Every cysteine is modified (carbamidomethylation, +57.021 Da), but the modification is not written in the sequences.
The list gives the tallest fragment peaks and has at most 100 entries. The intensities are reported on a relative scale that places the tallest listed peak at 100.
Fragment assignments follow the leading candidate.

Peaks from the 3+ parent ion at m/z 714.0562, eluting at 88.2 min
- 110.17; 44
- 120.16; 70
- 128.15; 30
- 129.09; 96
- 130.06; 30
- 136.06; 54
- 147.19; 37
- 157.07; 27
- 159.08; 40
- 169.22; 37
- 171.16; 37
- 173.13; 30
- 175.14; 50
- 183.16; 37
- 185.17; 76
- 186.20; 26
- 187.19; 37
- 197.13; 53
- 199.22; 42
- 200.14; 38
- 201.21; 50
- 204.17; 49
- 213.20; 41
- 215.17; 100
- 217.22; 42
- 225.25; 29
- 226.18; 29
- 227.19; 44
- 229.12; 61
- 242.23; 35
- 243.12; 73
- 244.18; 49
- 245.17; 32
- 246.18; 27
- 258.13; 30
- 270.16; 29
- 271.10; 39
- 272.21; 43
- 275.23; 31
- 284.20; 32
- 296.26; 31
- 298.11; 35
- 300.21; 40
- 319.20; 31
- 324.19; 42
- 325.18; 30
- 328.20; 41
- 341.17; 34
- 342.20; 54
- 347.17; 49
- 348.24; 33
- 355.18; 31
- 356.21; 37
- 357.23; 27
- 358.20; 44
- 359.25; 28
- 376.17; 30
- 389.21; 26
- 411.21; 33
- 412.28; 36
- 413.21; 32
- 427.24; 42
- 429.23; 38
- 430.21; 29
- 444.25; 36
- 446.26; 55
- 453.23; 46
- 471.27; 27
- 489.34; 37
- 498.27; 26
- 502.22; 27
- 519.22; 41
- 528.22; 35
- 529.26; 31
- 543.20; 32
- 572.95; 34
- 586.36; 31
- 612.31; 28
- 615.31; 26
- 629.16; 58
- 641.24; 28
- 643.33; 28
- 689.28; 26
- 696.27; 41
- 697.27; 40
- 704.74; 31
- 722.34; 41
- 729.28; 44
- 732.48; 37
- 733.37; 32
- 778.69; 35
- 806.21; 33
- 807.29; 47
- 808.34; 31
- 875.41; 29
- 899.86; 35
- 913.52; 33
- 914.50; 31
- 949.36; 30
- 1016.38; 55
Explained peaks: 215.17 a2 | 243.12 b2 | 1016.38 y10 | 342.20 b3 | 204.17 y2 | 519.22 y5 | 722.34 y13(2+) | 159.08 immonium W | 147.19 y1 | 572.95 y11(2+) | 319.20 y3 | 225.25 b2-H2O | 471.27 b4 | 502.22 y5-NH3
Best match: ELVELLWLKGDEPVTVDGK (99%)
Monoisotopic mass: 2139.1463 Da; Intensity explained: 16%; Order not shown by the fragments: E1-L2, W7-L8, G10-V14, T15-V16

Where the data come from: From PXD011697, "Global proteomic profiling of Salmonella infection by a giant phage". This sample is of Salmonella phage SPN3US origin. Recorded for this sample: material: cells; medium: M9CA medium with glucose. Digestion was done with trypsin. Instrument = Orbitrap Fusion Lumos. MS2 resolution: low (0.5 m/z tolerance).